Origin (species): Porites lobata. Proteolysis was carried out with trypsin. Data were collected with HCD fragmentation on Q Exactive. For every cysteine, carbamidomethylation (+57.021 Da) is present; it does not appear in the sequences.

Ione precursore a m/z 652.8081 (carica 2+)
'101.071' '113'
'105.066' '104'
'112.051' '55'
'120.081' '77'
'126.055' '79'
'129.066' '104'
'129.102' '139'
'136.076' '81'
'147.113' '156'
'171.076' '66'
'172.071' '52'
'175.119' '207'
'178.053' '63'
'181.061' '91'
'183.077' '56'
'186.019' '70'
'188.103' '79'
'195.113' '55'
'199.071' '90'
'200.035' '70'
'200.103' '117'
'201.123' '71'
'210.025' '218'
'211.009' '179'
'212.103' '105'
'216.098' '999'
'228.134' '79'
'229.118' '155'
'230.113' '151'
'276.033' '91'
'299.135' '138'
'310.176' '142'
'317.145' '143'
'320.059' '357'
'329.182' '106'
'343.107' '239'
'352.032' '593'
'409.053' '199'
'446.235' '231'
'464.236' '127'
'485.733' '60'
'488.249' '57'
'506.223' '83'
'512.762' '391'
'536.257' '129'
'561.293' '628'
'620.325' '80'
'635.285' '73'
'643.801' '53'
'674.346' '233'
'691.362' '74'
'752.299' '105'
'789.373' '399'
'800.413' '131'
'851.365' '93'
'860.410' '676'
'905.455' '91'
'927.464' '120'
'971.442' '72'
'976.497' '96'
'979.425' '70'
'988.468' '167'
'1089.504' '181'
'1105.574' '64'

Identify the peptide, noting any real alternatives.
TNTQADIDAAER, 99%

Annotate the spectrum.
216.10 b(2) | 860.41 y(8) | 789.37 y(7) | 674.35 y(6) | 446.24 y(4) | 175.12 y(1) | 988.47 y(9) | 317.15 b(3) | 299.14 b(3)-H2O | 536.26 y(10)-H2O++ | 101.07 imm. Q | 199.07 b(2)-NH3 | 188.10 a(2) | 971.44 y(9)-NH3 | 485.73 y(9)-H2O++ | 643.80 prec-H2O++

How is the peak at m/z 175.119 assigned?
Assignment for m/z 175.119: y(1), i.e. the last residue (R), charge 1+.

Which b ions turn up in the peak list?
b2 and b3.

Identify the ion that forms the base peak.
At m/z 216.098: b(2), corresponding to the first 2 residues (TN), charge 1+.